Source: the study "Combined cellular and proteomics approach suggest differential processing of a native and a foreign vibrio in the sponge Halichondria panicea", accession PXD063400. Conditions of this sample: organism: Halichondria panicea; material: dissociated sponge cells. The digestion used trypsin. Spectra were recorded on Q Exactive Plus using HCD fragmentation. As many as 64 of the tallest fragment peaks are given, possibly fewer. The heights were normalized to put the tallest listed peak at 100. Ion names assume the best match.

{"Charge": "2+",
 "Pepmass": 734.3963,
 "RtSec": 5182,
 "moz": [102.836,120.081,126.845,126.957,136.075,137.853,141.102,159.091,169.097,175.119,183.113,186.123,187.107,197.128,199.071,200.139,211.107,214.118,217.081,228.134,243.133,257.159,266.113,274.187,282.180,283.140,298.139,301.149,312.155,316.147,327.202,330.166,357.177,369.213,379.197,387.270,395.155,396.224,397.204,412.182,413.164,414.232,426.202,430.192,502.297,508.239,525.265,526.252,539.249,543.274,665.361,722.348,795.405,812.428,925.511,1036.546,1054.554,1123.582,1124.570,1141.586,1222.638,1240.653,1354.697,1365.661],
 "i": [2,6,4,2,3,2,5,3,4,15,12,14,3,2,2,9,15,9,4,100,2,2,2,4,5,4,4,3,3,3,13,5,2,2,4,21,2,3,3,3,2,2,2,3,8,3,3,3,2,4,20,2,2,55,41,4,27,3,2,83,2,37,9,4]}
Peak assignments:
228.134 → b2
1141.586 → y9
812.428 → y6
925.511 → y7
1240.653 → y10
1054.554 → y8
387.270 → y3
665.361 → y5
175.119 → y1
211.107 → b2-NH3
186.123 → int NV-CO
327.202 → b3
214.118 → int NV
200.139 → a2
1354.697 → y11
502.297 → y4
120.081 → Imm-F
330.166 → int SEI
217.081 → int SE
274.187 → y2
543.274 → b5
169.097 → int VS-H2O
298.139 → int VSE-H2O
283.140 → int NVS-H2O
1036.546 → y8-H2O
187.107 → int VS
525.265 → b5-H2O
397.204 → b4-NH3
430.192 → int NVSE
396.224 → b4-H2O
312.155 → int SEI-H2O
301.149 → int NVS
1123.582 → y9-H2O
316.147 → int VSE
526.252 → b5-NH3
136.075 → Imm-Y
1222.638 → y10-H2O
414.232 → b4
257.159 → y2-NH3
199.071 → int SE-H2O
795.405 → y6-NH3
539.249 → int IFYD
243.133 → int EI
Candidate: INVSEIFYDLVR
Conf.: very high
Other possibilities: none
Modified residues: none
Mass error: +0.8 ppm
Explained intensity: 89%
Bonds covered: 11 of 11